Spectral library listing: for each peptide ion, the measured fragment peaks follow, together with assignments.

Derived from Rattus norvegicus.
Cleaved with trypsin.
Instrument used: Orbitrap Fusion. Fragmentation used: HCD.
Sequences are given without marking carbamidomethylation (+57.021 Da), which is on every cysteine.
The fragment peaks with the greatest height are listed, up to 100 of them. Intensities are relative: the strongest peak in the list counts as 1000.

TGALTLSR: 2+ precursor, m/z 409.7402
[110.071, 396]
[112.087, 42] imm R-NH3
[113.071, 34]
[115.050, 42]
[120.081, 271]
[127.051, 49]
[127.087, 105]
[129.102, 257]
[131.081, 486] a2
[131.093, 42]
[133.043, 149]
[136.076, 57]
[141.103, 45]
[147.112, 141]
[149.074, 139]
[155.081, 67]
[157.134, 90]
[158.092, 57] y1-NH3
[159.076, 840] b2
[167.081, 36]
[169.097, 42]
[169.133, 115]
[172.072, 92]
[175.090, 39]
[175.119, 307] y1
[183.150, 38]
[185.092, 140]
[185.165, 436]
[187.144, 40]
[201.124, 40]
[212.102, 46] b3-H2O
[213.087, 110]
[213.159, 164]
[215.140, 51]
[217.134, 108]
[224.620, 36]
[230.114, 461] b3
[235.143, 58]
[238.616, 119]
[245.127, 39] y2-NH3
[250.153, 103]
[262.151, 69] y2
[264.139, 47]
[268.130, 100]
[273.147, 47]
[286.181, 53] y5-H2O++
[288.201, 42]
[289.135, 106]
[290.118, 42]
[292.138, 86]
[294.156, 59]
[297.193, 38]
[298.098, 44]
[310.178, 52]
[321.701, 36] y6-H2O++
[322.151, 296]
[322.680, 75]
[331.209, 82]
[361.679, 86]
[375.235, 171] y3
[376.721, 40]
[377.216, 71]
[402.249, 119]
[405.176, 41]
[423.187, 48]
[425.261, 95]
[441.696, 41]
[446.213, 33]
[452.212, 42]
[458.273, 37] y4-H2O
[462.197, 102]
[470.202, 162]
[470.710, 44]
[476.225, 112]
[476.289, 728]
[480.208, 1000]
[497.281, 34]
[499.300, 124]
[508.253, 194]
[539.290, 52]
[543.735, 121]
[547.302, 79]
[554.303, 56]
[556.319, 371]
[571.352, 40] y5-H2O
[577.271, 56]
[578.286, 37]
[579.288, 95]
[585.292, 106]
[589.367, 600] y5
[592.263, 96]
[607.322, 800]
[655.391, 86]
[660.400, 419] y6
[705.333, 41]
[717.424, 439] y7
[720.407, 89]
[722.351, 114]
[752.442, 69]
[809.461, 38]
How sure: very strong, 99%

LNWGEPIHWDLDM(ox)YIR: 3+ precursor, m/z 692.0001
[110.071, 481] imm H
[120.081, 225]
[130.065, 440]
[136.076, 183] imm Y
[159.091, 933] imm W
[170.059, 139]
[175.119, 338] y1
[183.113, 596]
[200.140, 282] a2
[211.108, 519] b2-NH3
[211.144, 126] internal-PI
[228.133, 1000] b2
[228.447, 162]
[273.134, 163]
[279.146, 136]
[454.207, 129] b4-NH3
[517.689, 95]
[534.284, 153] internal-PIHW
[564.270, 112] y8++
[598.303, 265] y4
[600.793, 262] y9-CH4SO++
[610.617, 170]
[632.794, 732] y9++
[638.268, 94]
[649.324, 138]
[675.336, 108]
[705.861, 220] y11-CH4SO++
[706.363, 352] y11-CH4SO++ isotope
[713.325, 154] y5
[720.349, 156]
[728.379, 113]
[729.342, 108] y11-NH3++
[737.865, 942] y11++
[761.374, 141]
[761.885, 152]
[793.382, 265] b7-NH3
[793.871, 214] y12-NH3++
[798.894, 435] y13-CH4SO++
[826.416, 211] y6
[830.893, 620] y13++
[831.392, 893] y13++ isotope
[877.440, 334] y7-CH4SO
[891.935, 542] y14-CH4SO++
[906.428, 123]
[923.923, 902] y14++
[924.942, 514]
[940.945, 164]
[941.436, 503] y7
[949.454, 143]
[949.941, 125]
[972.434, 187] y15-NH3++
[980.956, 210] y15++
[1063.507, 446]
[1127.520, 696] y8
[1200.588, 262] y9-CH4SO
[1201.576, 137]
[1264.574, 270] y9
[1952.683, 124]
How sure: very strong, 99%